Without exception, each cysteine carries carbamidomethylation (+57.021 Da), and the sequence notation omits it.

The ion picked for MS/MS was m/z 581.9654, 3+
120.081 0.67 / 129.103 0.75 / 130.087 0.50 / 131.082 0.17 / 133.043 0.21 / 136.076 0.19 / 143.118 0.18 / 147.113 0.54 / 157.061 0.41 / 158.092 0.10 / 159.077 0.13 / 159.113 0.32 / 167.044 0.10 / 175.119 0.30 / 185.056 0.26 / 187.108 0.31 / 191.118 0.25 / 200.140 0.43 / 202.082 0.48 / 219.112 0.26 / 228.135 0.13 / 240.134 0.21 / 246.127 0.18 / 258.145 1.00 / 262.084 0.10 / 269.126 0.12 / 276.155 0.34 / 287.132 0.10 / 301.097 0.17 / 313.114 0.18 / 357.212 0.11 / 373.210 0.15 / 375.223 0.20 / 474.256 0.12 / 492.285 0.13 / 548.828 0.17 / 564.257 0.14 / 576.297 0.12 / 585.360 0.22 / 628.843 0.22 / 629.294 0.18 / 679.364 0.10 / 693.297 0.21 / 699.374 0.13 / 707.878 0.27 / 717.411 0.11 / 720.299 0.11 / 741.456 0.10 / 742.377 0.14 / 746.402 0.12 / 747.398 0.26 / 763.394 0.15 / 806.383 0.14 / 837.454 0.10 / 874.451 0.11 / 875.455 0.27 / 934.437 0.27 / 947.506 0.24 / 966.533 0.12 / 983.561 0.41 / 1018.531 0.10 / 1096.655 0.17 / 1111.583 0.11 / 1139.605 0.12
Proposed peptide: SNQGTCINQRPIVEK [secure]
Modified residues: only the fixed ones | Elemental formula: C71H122N24O25S | Calculated mass: 1742.8734 Da | Error: +0.6 ppm | Bond coverage: 11 of 14 | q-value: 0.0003 | Neutral mass: 1742.874 Da | Stretches of unproven order: S1-N2, N8-Q9, P11-I12
Assignments: {"y1-18": 129.103, "y1-17": 130.087, "GT-28 internal": 131.082, "imm C(cam)": 133.043, "y1": 147.113, "GT internal": 159.077, "b2-17": 185.056, "IN-28 internal": 200.140, "b2": 202.082, "IN internal": 228.135, "y2-18": 258.145, "TC internal": 262.084, "QGT-18 internal": 269.126, "y2": 276.155, "QGT internal": 287.132, "b3-17": 313.114, "y3-18": 357.212, "y3": 375.223, "y8^2": 492.285, "y9^2": 548.828, "y5": 585.360, "y10^2": 628.843, "y11^2": 679.364, "y12^2": 707.878, "y6": 741.456, "y13-17^2": 763.394, "y8-17": 966.533, "y8": 983.561, "y9": 1096.655}

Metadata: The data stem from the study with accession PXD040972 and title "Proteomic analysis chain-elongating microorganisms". Cell pellets lysed by bead beating in TEAB/NaDOC/B-PER, TCA precipitation, reduction, alkylation, trypsin digestion, HLB SPE; nanoLC C18 (EASY-nLC 1200) with Q Exactive Plus Orbitrap, DDA top 10, label-free quantification. The sample: organism: Clostridium kluyveri-dominated enrichment culture; material: cell pellet; medium: mineral medium. Digested with trypsin. The fragments were produced by HCD.